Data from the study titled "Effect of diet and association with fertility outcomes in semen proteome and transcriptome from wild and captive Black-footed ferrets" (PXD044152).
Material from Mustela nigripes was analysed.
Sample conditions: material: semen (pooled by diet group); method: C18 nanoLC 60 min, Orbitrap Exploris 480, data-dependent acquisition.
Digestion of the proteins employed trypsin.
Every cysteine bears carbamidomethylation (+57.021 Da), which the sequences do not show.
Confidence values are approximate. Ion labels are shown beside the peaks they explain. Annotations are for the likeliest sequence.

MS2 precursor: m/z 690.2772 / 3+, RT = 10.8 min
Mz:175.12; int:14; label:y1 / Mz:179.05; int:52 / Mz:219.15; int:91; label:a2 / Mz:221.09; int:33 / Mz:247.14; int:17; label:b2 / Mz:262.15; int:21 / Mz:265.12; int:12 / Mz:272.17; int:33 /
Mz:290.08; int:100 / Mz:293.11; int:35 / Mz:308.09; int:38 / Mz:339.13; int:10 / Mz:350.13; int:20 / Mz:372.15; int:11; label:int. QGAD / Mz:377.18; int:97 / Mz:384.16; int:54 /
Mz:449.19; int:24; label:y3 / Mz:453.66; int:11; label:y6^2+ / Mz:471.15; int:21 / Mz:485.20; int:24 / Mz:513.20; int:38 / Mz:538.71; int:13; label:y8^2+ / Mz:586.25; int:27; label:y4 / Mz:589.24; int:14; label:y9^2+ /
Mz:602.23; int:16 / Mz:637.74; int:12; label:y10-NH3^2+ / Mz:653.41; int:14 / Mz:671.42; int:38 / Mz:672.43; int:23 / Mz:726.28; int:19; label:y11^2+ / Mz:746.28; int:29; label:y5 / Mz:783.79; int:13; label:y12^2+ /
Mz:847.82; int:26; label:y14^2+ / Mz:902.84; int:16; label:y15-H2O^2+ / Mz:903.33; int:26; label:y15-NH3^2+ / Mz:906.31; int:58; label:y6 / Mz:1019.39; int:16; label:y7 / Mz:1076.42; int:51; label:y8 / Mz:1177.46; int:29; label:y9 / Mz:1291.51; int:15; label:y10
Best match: FVQGADCNTGLCCHNCR [high, 99%]
Monoisotopic mass: 2067.8132 Da
Mass error: -1.6 ppm
Share of listed intensity explained: 44%
Cleavages seen: 13 of 16
From protein: Disintegrin and metalloproteinase domain-containing protein 30 (ADAM30, A0A8U0N7Z4)
Measured neutral mass: 2067.810 Da
Stretches of unproven order: F1-V2, G4-A5, N15-C16